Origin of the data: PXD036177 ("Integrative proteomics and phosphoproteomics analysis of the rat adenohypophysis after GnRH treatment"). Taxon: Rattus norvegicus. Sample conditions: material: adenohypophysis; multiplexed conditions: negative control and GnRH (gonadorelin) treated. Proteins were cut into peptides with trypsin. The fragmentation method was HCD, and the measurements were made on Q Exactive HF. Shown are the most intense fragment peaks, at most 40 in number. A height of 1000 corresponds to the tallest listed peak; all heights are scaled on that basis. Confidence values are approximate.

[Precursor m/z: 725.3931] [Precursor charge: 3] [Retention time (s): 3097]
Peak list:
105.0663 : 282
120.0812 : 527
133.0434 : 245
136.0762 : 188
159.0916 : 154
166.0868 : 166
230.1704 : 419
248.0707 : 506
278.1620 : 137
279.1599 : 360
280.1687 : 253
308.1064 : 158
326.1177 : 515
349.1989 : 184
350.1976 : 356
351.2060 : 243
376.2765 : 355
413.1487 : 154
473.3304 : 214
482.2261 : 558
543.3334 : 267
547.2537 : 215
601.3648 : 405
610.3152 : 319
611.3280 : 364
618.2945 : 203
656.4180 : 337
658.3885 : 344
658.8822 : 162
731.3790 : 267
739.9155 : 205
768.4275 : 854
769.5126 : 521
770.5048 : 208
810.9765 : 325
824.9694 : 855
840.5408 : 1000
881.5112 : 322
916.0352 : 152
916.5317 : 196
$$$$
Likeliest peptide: [+229.1629]-SDDALLK[+229.1629]NYGLLSC[+57.0215]F (confidence 0.99)
Mods: a TMT 6/10/11-plex tag on the N-terminus, a TMT 6/10/11-plex tag on K7 and carbamidomethylation on C14
Mass error: +3.7 ppm
Cleavages seen: 11 of 14
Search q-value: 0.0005
Source protein: Somatotropin (Gh1, P01244)
Neutral mass: 2173.157 Da
Specificity: one end was not made by the enzyme
Order not shown by the fragments: S1-D3, L6-K7
Explained peaks:
ion	m/z
immonium F	120.0812
immonium C(cam)	133.0434
immonium Y	136.0762
y1	166.0868
intact tag	230.1704
internal-SC[+57.0215]	248.0707
y2-H2O	308.1064
y2	326.1177
y3	413.1487
b3	547.2537
b7^2	601.3648
b4	618.2945
b8^2	658.3885
b5	731.3790
b9^2	739.9155
b10^2	768.4275
b11^2	824.9694
b12^2	881.5112